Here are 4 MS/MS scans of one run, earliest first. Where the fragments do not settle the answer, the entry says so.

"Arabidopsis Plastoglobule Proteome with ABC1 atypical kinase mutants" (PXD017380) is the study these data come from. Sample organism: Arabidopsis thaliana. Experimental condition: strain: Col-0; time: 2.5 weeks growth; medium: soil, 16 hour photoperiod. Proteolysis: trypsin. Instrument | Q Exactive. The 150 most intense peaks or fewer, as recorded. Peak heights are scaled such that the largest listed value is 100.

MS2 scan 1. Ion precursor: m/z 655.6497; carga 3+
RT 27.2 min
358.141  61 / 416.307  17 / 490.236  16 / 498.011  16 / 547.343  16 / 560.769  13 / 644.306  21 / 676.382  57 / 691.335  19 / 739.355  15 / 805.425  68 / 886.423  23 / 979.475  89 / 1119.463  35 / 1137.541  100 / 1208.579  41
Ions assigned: 547.343 -> y4 | 676.382 -> y5 | 805.425 -> y6 | 979.475 -> y7 | 490.236 -> y7^2 | 1137.541 -> y9 | 1208.579 -> y10 | 739.355 -> b7-H2O
Plausible peptides:
  GHYLNATAGTC[+71.0371]EEMIKR | 45%
  GHYLNATAGTC[+71.0371]EEMLKR | 45%
I/L variants: identical fragment masses.

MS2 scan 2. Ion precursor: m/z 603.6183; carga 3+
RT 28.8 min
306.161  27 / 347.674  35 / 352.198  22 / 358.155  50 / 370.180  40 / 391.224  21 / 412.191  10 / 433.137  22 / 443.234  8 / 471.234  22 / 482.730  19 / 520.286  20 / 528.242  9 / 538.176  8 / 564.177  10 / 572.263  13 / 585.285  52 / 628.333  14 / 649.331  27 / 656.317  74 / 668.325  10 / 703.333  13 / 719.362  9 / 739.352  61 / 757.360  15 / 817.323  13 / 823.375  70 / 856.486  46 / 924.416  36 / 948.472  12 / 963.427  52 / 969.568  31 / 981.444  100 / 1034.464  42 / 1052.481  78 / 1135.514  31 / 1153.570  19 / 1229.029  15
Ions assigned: 520.286 -> y4 | 649.331 -> y5 | 823.375 -> y6 | 412.191 -> y6^2 | 924.416 -> y7 | 981.444 -> y8 | 1052.481 -> y9 | 358.155 -> b3 | 471.234 -> b4 | 585.285 -> b5 | 656.317 -> b6 | 757.360 -> b7 | 963.427 -> y8-H2O | 1034.464 -> y9-H2O | 1135.514 -> y10-H2O | 739.352 -> b7-H2O | 370.180 -> b7-H2O^2
Plausible peptides:
  GHYLNATAGTC[+71.0371]EEMIK | 45%
  GHYLNATAGTC[+71.0371]EEMLK | 45%
I/L variants: identical fragment masses.

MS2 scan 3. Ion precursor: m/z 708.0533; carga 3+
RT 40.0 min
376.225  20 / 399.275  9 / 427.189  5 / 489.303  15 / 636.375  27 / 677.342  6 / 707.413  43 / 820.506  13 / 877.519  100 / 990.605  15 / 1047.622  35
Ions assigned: 376.225 -> y4 | 489.303 -> y5 | 636.375 -> y6 | 820.506 -> y8 | 877.519 -> y9 | 990.605 -> y10 | 1047.622 -> y11
Plausible peptides:
  SVLVESTSGNTGIGLAFIAASK | 90%

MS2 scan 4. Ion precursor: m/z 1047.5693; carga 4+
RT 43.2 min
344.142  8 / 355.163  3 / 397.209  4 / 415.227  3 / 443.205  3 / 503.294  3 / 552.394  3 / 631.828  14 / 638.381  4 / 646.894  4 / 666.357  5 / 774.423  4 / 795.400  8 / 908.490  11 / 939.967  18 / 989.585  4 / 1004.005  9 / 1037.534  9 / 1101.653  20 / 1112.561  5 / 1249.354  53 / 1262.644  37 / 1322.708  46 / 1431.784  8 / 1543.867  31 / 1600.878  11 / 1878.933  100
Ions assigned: 503.294 -> y4 | 666.357 -> y5 | 795.400 -> y6 | 908.490 -> y7 | 1037.534 -> y8 | 1262.644 -> y10 | 631.828 -> y10^2 | 1878.933 -> y16 | 939.967 -> y16^2 | 1004.005 -> y17^2 | 1322.708 -> y23^2 | 344.142 -> b3 | 443.205 -> b4 | 1543.867 -> b16 | 355.163 -> PQE internal
Plausible peptides:
  EVDVPVVGGHAGVTILPLLSQVKPPSSFTPQEIEYLTNR | 90%